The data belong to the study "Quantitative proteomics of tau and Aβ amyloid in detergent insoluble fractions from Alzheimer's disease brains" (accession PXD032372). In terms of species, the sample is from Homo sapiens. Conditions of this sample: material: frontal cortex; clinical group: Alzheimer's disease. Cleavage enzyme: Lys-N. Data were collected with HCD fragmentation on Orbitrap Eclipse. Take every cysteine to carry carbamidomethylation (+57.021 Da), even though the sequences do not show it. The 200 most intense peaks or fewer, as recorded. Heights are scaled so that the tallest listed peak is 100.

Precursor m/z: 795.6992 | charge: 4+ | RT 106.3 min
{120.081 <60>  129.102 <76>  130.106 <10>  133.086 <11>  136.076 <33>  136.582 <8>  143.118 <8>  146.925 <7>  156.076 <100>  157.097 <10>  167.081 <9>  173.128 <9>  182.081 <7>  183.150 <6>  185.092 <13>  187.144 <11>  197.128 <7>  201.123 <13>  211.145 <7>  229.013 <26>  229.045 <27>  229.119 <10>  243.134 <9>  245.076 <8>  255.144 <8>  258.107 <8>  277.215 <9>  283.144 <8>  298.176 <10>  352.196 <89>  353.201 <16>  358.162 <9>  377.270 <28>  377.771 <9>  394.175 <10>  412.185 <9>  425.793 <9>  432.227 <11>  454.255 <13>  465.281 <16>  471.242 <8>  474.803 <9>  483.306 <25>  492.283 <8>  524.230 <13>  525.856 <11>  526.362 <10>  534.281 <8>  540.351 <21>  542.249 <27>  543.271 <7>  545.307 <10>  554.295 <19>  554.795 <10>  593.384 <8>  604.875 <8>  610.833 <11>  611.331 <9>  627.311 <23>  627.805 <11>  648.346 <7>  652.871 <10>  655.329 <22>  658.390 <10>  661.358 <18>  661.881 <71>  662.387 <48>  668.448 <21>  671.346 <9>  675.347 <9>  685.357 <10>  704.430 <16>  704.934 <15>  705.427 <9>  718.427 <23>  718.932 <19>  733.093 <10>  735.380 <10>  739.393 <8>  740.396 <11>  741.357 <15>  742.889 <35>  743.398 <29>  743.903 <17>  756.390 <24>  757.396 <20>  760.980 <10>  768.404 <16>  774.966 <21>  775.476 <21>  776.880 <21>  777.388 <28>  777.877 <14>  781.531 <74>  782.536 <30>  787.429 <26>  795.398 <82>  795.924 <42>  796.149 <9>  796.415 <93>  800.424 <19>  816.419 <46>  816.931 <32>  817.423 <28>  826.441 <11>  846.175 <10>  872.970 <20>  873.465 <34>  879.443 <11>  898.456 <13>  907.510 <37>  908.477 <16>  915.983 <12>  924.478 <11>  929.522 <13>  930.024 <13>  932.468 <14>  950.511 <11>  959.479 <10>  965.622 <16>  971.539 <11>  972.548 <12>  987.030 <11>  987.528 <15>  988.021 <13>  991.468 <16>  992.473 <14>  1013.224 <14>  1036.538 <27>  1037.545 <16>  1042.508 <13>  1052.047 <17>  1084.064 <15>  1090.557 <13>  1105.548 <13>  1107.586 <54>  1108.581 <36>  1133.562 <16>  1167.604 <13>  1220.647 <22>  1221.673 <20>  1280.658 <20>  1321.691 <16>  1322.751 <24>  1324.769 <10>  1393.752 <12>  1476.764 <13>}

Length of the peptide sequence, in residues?
Its length is 28 residues.

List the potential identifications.
KIKQGLLPSLEDLLFYTIAEGQEKIPVH
Chance of being right: 99%

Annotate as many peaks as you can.
120.081 imm(F)
136.076 imm(Y)
156.076 y1
157.097 internal PS-CO
167.081 internal PS-H2O
173.128 internal SL-CO
183.150 internal LP-CO
185.092 internal PS
197.128 internal PV
201.123 internal SL
211.145 internal LP
229.119 internal DL
243.134 internal LE
245.076 internal ED
255.144 y2
258.107 internal QE
298.176 internal LPS
352.196 y3
353.201 y3 isotope
358.162 internal LED
394.175 internal FYT-H2O
412.185 internal FYT
454.255 y8 2+
465.281 y4
471.242 internal LEDL
474.803 b9-NH3 2+
483.306 b9 2+
542.249 internal PSLED
554.295 y10 2+
554.795 y10 2+ isotope
593.384 y5
610.833 y11 2+
611.331 y11 2+ isotope
652.871 b12-H2O 2+
655.329 internal PSLEDL
661.358 y12 2+
661.881 b12 2+
662.387 b12 2+ isotope
668.448 b6
718.427 b13 2+
718.932 b13 2+ isotope
742.889 y13 2+
743.398 y13 2+ isotope
743.903 y13 2+ 2nd isotope
774.966 b14 2+
781.531 b7
782.536 b7 isotope
800.424 y21 3+
816.419 y14 2+
872.970 y15 2+
873.465 y15 2+ isotope
907.510 y8
929.522 y16 2+
930.024 y16 2+ isotope
965.622 b9
971.539 b17-H2O 2+
987.030 y17 2+
987.528 y17 2+ isotope
1036.538 y9
1037.545 y9 isotope
1090.557 y10-NH3
1107.586 y10
1108.581 y10 isotope
1220.647 y11
1321.691 y12
1322.751 b12

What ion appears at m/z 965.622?
The signal at m/z 965.622 corresponds to b9, namely the first 9 residues (KIKQGLLPS), charge 1+.

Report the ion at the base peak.
The annotation at m/z 156.076 is y1, which stands for the last residue (H), charge 1+.

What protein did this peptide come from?
Glutaminase kidney isoform, mitochondrial (GLS, O94925), residues 130 to 157.

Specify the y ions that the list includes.
y1, y2, y3, y4, y5, y8, y9, y10, y11, y12, y13, y14, y15, y16, y17 and y21.